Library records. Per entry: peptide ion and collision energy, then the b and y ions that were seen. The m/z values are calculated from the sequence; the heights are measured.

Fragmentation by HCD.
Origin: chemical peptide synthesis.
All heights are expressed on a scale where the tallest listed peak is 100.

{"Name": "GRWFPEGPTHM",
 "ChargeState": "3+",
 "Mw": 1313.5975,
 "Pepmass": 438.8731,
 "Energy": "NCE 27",
 "data": [[150.058, 5, "y1+"], [214.130, 5, "b2+"], [243.112, 12, "y4++"], [271.623, 9, "y5++"], [274.142, 2, "b4++"], [287.117, 18, "y2+"], [322.669, 17, "b5++"], [384.671, 15, "y7++"], [387.190, 5, "b6++"], [388.165, 6, "y3+"], [400.209, 9, "b3+"], [415.701, 3, "b7++"], [464.227, 2, "b8++"], [485.218, 16, "y4+"], [542.239, 57, "y5+"], [547.278, 100, "b4+"], [671.282, 16, "y6+"], [768.334, 14, "y7+"], [773.373, 8, "b6+"], [830.394, 4, "b7+"]]}

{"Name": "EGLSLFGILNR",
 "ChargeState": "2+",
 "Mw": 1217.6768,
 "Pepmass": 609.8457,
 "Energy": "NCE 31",
 "data": [[175.119, 6, "y1+"], [187.071, 17, "b2+"], [289.162, 9, "y2+"], [300.155, 9, "b3+"], [387.187, 8, "b4+"], [402.246, 23, "y3+"], [500.271, 5, "b5+"], [515.330, 5, "y4+"], [572.352, 71, "y5+"], [719.420, 100, "y6+"], [832.504, 31, "y7+"], [919.536, 48, "y8+"], [1032.620, 8, "y9+"]]}

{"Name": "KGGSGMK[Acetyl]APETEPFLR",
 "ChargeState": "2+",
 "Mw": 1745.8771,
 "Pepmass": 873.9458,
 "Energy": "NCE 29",
 "data": [[175.119, 18, "y1+"], [186.124, 2, "b2+"], [288.203, 2, "y2+"], [330.177, 4, "b4+"], [387.199, 2, "b5+"], [518.239, 11, "b6+"], [532.324, 41, "y4+"], [661.367, 3, "y5+"], [688.345, 20, "b7+"], [759.382, 40, "b8+"], [762.414, 13, "y6+"], [809.898, 3, "y15++"], [856.435, 10, "b9+"], [985.477, 3, "b10+"], [988.510, 100, "y8+"], [1059.547, 54, "y9+"], [1215.567, 15, "b12+"], [1229.652, 22, "y10+"], [1360.693, 4, "y11+"], [1417.714, 7, "y12+"], [1618.789, 10, "y15+"]]}

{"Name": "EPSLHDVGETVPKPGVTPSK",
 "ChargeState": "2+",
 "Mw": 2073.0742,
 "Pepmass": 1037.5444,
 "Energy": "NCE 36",
 "data": [[147.113, 12, "y1+"], [234.145, 24, "y2+"], [314.135, 7, "b3+"], [331.198, 78, "y3+"], [432.245, 38, "y4+"], [564.278, 10, "b5+"], [679.305, 12, "b6+"], [685.388, 100, "y7+"], [778.373, 9, "b7+"], [813.483, 8, "y8+"], [910.536, 59, "y9+"], [1009.604, 10, "y10+"], [1110.652, 10, "y11+"], [1296.716, 18, "y13+"], [1395.784, 8, "y14+"], [1510.811, 9, "y15+"]]}

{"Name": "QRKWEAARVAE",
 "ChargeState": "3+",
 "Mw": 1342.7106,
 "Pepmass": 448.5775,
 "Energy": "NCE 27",
 "data": [[148.060, 23, "y1+"], [219.098, 8, "y2+"], [285.167, 5, "b2+"], [300.174, 15, "b4++"], [364.696, 18, "b5++"], [400.214, 9, "b6++"], [413.262, 20, "b3+"], [466.235, 3, "y8++"], [474.267, 9, "y4+"], [513.783, 6, "b8++"], [530.283, 5, "y9++"], [545.304, 42, "y5+"], [563.317, 8, "b9++"], [598.836, 28, "b10++"], [599.341, 26, "b4+"], [608.333, 9, "y10++"], [616.341, 100, "y6+"], [728.384, 5, "b5+"], [745.384, 34, "y7+"], [931.463, 5, "y8+"]]}